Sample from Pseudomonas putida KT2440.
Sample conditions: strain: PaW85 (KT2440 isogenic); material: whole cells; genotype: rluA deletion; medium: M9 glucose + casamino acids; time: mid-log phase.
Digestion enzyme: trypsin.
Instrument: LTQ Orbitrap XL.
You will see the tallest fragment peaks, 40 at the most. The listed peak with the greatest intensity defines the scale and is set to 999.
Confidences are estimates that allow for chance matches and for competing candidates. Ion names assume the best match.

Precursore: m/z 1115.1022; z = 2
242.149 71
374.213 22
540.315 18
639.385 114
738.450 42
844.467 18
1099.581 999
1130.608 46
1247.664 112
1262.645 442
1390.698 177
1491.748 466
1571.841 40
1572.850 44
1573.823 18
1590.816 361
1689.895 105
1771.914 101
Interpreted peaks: 374.213 [y3 +AQR] | 844.467 [y8] | 1099.581 [y11 +PGT] | 1262.645 [y12 +Y] | 1390.698 [y13 +Q] | 1491.748 [y14 +T] | 1590.816 [y15 +V] | 1689.895 [y16 +V] | 540.315 [b5] | 639.385 [b6 +V] | 738.450 [b7 +V] | 1130.608 [b10 +TQY] | 242.149 [internal LQ]
Call: GILQQVVTQYPGTSAAQLAQR - good, 90%
Molecular formula: C97H161N29O31; Precursor error: -0.7 ppm; Intensity explained: 90%; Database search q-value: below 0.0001; Protein match: Cell division coordinator CpoB (cpoB, P0A130); Neutral mass: 2228.190 Da; Order not fixed by the main ion series: G1-Q5, P11-T13, S14-L18, A19-R21